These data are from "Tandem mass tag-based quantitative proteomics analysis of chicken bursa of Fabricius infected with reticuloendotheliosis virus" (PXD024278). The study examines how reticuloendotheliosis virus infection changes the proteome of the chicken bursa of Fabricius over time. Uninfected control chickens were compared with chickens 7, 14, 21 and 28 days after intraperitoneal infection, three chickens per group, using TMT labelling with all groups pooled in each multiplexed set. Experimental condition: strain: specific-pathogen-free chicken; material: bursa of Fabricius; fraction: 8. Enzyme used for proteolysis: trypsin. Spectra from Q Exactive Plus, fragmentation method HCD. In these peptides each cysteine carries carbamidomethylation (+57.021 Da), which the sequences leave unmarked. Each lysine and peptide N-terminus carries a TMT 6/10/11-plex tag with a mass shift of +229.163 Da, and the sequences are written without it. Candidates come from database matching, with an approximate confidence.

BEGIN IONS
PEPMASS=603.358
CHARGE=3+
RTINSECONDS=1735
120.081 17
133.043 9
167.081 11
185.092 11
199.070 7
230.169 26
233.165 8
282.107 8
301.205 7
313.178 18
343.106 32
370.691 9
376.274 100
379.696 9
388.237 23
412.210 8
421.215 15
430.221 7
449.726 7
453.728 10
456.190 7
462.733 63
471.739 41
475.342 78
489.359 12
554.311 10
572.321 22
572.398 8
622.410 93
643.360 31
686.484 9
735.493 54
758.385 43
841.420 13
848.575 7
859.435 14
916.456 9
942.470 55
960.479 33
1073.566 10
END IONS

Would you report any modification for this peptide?
No modifications to list.

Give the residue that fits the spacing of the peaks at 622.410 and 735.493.
Spacing 113.083 -> leucine or isoleucine (L/I), residue mass 113.084.

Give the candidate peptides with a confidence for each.
ASPSADTTILFVK
Probability: 99%

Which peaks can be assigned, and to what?
376.274 y(1), 622.410 y(3), 475.342 y(2), 942.470 b(8)-18, 735.493 y(4), 758.385 b(6), 960.479 b(8), 643.360 b(5), 230.169 intact tag, 388.237 b(2), 572.321 b(4), 120.081 immonium F, 859.435 b(7), 841.420 b(7)-18, 167.081 internal-SP-18, 185.092 internal-SP, 554.311 b(4)-18, 1073.566 b(9), 301.205 b(1), 848.575 y(5)

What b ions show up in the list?
b1, b2, b4, b5, b6, b7, b8 and b9.

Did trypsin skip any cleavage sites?
Zero missed sites.